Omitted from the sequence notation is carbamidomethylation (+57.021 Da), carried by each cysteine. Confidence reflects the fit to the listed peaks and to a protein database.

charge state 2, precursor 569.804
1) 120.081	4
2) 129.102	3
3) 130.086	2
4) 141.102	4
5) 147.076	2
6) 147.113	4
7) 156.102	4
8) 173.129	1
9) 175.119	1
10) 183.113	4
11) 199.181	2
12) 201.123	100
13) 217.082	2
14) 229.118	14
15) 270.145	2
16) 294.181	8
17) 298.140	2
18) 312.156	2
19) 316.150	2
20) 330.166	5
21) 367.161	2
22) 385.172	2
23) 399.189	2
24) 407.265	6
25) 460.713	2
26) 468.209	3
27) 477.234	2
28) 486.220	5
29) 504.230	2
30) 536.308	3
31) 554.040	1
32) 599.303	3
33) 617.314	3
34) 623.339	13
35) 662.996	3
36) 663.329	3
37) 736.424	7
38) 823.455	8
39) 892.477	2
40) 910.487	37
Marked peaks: {"147.11": "y1", "294.18": "y2", "407.27": "y3", "536.31": "y4", "623.34": "y5", "736.42": "y6", "823.46": "y7", "910.49": "y8", "229.12": "b2", "316.15": "b3", "129.10": "y1-H2O", "130.09": "y1-NH3", "892.48": "y8-H2O", "298.14": "b3-H2O", "385.17": "b4-H2O", "201.12": "a2", "217.08": "int SE", "312.16": "int ISE-H2O", "330.17": "int ISE", "477.23": "int SELF", "120.08": "immonium F"}
ID: DISSISELFK
Probability correct: 0.99
Formula: C51H83N11O18
Calculated mass: 1137.5918 Da
Matched intensity: 82%
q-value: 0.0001
Neutral mass: 1137.593 Da
Stretches of unproven order: D1-I2

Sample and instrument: Sample species: Entamoeba histolytica HM-1:IMSS. Experimental condition: strain: HM-1:IMSS; material: trophozoites; genotype: HA-EhRacM overexpression; treatment: DSP crosslinking; medium: BIS medium; extract: anti-HA co-immunoprecipitation eluate. The proteins were cleaved with trypsin. Instrument of acquisition: Orbitrap Fusion Lumos.